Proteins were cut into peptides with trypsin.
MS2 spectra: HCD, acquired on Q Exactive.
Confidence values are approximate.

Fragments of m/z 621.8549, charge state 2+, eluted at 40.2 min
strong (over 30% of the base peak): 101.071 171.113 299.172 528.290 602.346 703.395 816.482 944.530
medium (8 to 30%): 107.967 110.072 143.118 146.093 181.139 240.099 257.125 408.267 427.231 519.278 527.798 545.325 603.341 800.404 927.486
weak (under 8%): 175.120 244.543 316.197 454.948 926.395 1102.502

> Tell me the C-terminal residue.
Arginine, written R.

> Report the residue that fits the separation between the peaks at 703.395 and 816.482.
The gap equals 113.087 and corresponds to leucine or isoleucine (L/I), which has a residue mass of 113.084.

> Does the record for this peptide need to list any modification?
Yes. Reportable: a heavy SILAC label on R12.

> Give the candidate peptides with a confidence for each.
GLQQITGHGGLR(+6.02)
Confidence: 99%
Other possibilities: -

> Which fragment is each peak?
703.395 -> y7+ | 816.482 -> y8+ | 944.530 -> y9+ | 101.071 -> imm(Q) | 602.346 -> y6+ | 299.172 -> b3+ | 171.113 -> b2+ | 143.118 -> a2+ | 257.125 -> int QQ | 408.267 -> y4+ | 181.139 -> y1+ | 110.072 -> imm(H) | 545.325 -> y5+ | 527.798 -> y10-H2O++ | 427.231 -> b4+

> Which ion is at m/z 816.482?
The signal at m/z 816.482 is annotated y8+: the last 8 residues (ITGHGGLR), charge 1+.

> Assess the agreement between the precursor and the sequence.
The theoretical value, m/z 621.8541, yields a relative error of +1.3 ppm.

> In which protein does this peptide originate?
NADH dehydrogenase [ubiquinone] 1 alpha subcomplex subunit 12 (NDUFA12, Q9UI09), residues 10 to 21.